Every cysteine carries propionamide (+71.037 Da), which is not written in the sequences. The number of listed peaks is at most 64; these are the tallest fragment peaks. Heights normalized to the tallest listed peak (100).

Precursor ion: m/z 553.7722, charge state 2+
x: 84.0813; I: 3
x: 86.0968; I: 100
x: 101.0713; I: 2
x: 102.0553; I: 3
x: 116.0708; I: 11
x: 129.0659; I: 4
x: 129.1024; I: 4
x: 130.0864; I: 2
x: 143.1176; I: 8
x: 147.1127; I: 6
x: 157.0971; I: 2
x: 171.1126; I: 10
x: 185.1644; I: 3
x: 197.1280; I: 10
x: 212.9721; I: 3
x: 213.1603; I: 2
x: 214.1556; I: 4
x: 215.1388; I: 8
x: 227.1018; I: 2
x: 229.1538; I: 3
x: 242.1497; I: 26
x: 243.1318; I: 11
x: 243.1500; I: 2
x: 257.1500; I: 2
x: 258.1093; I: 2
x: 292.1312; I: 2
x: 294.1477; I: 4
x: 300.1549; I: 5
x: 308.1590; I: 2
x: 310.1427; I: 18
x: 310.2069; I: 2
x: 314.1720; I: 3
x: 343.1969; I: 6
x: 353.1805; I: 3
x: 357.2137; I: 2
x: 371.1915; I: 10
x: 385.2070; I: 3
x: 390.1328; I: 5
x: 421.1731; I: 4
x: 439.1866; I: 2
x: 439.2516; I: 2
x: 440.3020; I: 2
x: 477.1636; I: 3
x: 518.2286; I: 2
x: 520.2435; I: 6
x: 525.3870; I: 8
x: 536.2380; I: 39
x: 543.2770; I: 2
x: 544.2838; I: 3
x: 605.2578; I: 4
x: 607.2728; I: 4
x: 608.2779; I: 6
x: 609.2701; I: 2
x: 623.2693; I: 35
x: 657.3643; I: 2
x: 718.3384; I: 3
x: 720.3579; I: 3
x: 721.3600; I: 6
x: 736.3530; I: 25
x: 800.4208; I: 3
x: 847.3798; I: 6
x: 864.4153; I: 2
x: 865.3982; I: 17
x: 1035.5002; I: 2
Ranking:
- AGLELSPEM[Dioxidation]K | fairly high, 90%
Modified residues: dioxidation on M9; Molecular formula: C46H79N11O18S; Theoretical neutral mass: 1105.5325 Da; Precursor error: -2.4 ppm; Explained intensity: 78%; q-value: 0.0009; Species: Bos taurus; Observed mass: 1105.530 Da; Residues whose order the peaks leave open: none
Peak identities: 84.0813 is K-NH3 immonium; 86.0968 is L/I immonium; 101.0713 is a2; 102.0553 is E immonium; 129.0659 is b2; 129.1024 is y1-H2O; 130.0864 is y1-NH3; 143.1176 is GL-CO internal; 147.1127 is y1; 171.1126 is GL internal; 214.1556 is a3; 215.1388 is LE-CO internal; 227.1018 is PE internal; 242.1497 is b3; 243.1318 is LE internal; 292.1312 is y2-H2O; 300.1549 is GLE internal; 310.1427 is y2; 343.1969 is a4; 353.1805 is b4-H2O; 371.1915 is b4; 390.1328 is PEM[Dioxidation] internal; 421.1731 is y3-H2O; 439.1866 is y3; 477.1636 is SPEM[Dioxidation] internal; 518.2286 is y4-H2O; 536.2380 is y4; 605.2578 is y5-H2O; 623.2693 is y5; 718.3384 is y6-H2O; 736.3530 is y6; 847.3798 is y7-H2O; 865.3982 is y7; 1035.5002 is y9

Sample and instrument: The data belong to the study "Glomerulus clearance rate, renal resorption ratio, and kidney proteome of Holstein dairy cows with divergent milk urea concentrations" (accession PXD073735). Species sampled: Bos taurus. Sample details: strain: German Holstein; material: kidney cortex and medulla; medium: total mixed ration, 15% crude protein. Enzyme used for proteolysis: trypsin. The measurements were made on Q Exactive HF.